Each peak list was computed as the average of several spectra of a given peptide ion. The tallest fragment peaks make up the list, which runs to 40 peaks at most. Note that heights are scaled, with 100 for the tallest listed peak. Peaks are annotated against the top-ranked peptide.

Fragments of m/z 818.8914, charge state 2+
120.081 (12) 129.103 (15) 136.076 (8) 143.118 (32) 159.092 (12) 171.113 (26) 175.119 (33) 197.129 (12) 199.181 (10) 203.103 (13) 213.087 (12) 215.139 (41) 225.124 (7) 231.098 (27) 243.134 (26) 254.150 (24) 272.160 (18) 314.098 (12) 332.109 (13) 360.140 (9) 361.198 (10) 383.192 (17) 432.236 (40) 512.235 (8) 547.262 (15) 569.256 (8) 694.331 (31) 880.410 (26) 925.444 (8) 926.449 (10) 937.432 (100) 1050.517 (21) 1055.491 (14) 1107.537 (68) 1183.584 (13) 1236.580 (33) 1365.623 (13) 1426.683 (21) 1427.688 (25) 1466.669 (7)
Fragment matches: 175.119 -> y1, 361.198 -> y2, 432.236 -> y3, 547.262 -> y4, 694.331 -> y5, 880.410 -> y6, 937.432 -> y7, 1050.517 -> y8, 1107.537 -> y9, 1236.580 -> y10, 1365.623 -> y11, 1466.669 -> y12, 171.113 -> b2, 272.160 -> b3, 254.150 -> b3-H2O, 383.192 -> b4-H2O, 512.235 -> b5-H2O, 569.256 -> b6-H2O, 925.444 -> b9-H2O, 143.118 -> a2, 197.129 -> LT-H2O internal, 203.103 -> TE-CO internal, 213.087 -> TE-H2O internal, 215.139 -> LT internal, 231.098 -> TE internal, 360.140 -> TEE internal, 120.081 -> imm. F, 159.092 -> imm. W
Top hit: GLTEEGLGWFDAWR
Assignment confidence: very strong, 99%
Mods: none
Molecular formula: C76H105N19O22
Monoisotopic mass: 1635.7682 Da
Intensity explained: 80%
Cleavages seen: 12 of 13
Source protein: 2-oxo-tetronate isomerase (otnI, Q46891)
Species: Escherichia coli
Order taken from the database: G1-L2

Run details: This one is from Escherichia coli. The technique used to fragment the peptides was HCD.